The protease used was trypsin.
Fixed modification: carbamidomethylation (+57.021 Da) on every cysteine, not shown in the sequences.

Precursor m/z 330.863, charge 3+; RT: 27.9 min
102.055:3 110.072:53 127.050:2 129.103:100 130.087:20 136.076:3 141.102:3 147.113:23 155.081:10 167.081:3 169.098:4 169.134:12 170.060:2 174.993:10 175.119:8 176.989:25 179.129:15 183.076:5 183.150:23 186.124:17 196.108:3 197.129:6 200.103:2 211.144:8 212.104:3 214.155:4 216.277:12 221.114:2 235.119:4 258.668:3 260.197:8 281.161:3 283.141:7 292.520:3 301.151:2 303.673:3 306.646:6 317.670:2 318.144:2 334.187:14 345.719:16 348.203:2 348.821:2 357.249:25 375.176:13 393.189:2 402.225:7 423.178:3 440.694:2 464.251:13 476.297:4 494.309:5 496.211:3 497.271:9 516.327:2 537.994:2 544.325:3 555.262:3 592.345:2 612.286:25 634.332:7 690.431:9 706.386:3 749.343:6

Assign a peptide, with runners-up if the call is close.
  DGKPVHPIK	almost certain

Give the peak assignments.
147.113 [y1] | 260.197 [y2] | 357.249 [y3] | 179.129 [y3^2+] | 494.309 [y4] | 690.431 [y6] | 345.719 [y6^2+] | 292.520 [y8^3+] | 301.151 [b3] | 497.271 [b5] | 634.332 [b6] | 317.670 [b6^2+] | 129.103 [y1-H2O] | 130.087 [y1-NH3] | 476.297 [y4-H2O] | 283.141 [b3-H2O] | 334.187 [internal PVH] | 348.203 [internal HPI] | 544.325 [internal PVHPI] | 110.072 [imm(H)]